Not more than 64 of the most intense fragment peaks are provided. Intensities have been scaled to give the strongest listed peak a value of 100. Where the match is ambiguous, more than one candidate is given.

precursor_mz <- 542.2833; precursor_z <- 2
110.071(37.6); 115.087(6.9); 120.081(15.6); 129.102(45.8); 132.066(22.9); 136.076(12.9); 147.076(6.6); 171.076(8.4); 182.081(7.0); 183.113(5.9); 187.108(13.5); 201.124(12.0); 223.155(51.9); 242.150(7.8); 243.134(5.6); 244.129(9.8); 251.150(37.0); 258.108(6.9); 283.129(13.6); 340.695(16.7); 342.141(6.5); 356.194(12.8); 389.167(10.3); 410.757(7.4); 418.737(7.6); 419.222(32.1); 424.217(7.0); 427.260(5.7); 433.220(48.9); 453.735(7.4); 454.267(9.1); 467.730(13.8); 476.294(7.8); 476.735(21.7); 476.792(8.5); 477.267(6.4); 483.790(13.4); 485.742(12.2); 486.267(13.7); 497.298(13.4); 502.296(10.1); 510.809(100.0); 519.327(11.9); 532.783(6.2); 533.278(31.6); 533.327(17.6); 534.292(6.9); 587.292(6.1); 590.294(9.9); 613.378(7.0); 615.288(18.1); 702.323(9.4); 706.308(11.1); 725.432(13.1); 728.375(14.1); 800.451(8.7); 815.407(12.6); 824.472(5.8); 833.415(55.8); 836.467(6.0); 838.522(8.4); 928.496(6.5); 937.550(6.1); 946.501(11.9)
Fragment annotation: Imm-H = 110.071, Imm-F = 120.081, y2-H2O = 201.124, a2 = 223.155, int(KD) = 244.129, b2 = 251.150, y3 = 356.194, b7-H2O++ = 424.217, b7++ = 433.220, b8-H2O++ = 467.730, b8++ = 476.735, precursor-H2O++ = 533.278, y5 = 590.294, b6 = 728.375, y7-H2O = 815.407, y7 = 833.415, y8-H2O = 928.496, y8 = 946.501
First choice: HIKDSFHSL
ID confidence: 99%
Mods: none; Molecular formula: C49H74N14O14; Monoisotopic mass: 1082.5509 Da; Explained intensity: 41%; Bond coverage: 6 of 8; Taxon: Homo sapiens; Measured neutral mass: 1082.552 Da; Order taken from the database: K3-D4, S5-F6

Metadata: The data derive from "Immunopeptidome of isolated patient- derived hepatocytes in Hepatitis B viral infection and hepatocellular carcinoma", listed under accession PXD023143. Sample origin: Homo sapiens. The sample: extract: HLA-I bound peptides (immunoprecipitation). Digestion protocol: none (no protease). Recorded with HCD fragmentation (instrument: Orbitrap Fusion Lumos).